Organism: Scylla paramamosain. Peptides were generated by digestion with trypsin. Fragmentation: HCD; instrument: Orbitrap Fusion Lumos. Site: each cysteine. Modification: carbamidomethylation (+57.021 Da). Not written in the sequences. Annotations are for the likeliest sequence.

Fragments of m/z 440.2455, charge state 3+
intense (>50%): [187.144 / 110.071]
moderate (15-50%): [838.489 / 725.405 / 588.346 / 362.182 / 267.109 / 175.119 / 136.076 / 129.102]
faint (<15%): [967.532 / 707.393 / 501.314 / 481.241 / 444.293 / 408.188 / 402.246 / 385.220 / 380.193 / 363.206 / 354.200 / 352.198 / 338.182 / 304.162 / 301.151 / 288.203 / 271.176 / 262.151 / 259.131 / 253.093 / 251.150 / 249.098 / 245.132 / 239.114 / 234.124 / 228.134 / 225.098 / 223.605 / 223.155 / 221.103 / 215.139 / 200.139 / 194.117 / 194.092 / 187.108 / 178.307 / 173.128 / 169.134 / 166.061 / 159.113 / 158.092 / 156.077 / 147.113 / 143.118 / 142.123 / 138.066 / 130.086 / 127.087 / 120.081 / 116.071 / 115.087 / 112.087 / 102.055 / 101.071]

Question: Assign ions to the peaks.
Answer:
m/z 102.055: immonium E
m/z 110.071: immonium H
m/z 112.087: immonium R-NH3
m/z 158.092: y1-NH3+
m/z 159.113: internal SV-CO
m/z 175.119: y1+
m/z 187.108: internal SV
m/z 187.144: a2+
m/z 200.139: internal NL-CO
m/z 215.139: b2+
m/z 223.155: internal IH-CO
m/z 225.098: internal HS
m/z 228.134: internal NL
m/z 239.114: internal HE-CO
m/z 249.098: internal HE-H2O
m/z 251.150: internal IH
m/z 267.109: internal HE
m/z 271.176: y2-NH3+
m/z 288.203: y2+
m/z 301.151: internal SVN
m/z 338.182: internal LHS
m/z 352.198: b3+
m/z 354.200: y6-H2O++
m/z 362.182: internal IHE-H2O
m/z 363.206: y6++
m/z 380.193: internal IHE
m/z 385.220: y3-NH3+
m/z 402.246: y3+
m/z 481.241: b4+
m/z 501.314: y4+
m/z 588.346: y5+
m/z 707.393: y6-H2O+
m/z 725.405: y6+
m/z 838.489: y7+
m/z 967.532: y8+

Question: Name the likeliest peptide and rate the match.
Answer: TIHELHSVNLR
Estimated confidence: 99%

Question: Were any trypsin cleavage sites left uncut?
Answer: Count: 0.

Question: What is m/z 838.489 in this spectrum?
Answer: That peak, m/z 838.489, is y7+: the last 7 residues (LHSVNLR), charge 1+.

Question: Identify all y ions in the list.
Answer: y1, y2, y3, y4, y5, y6, y7 and y8.

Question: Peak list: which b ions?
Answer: b2, b3 and b4.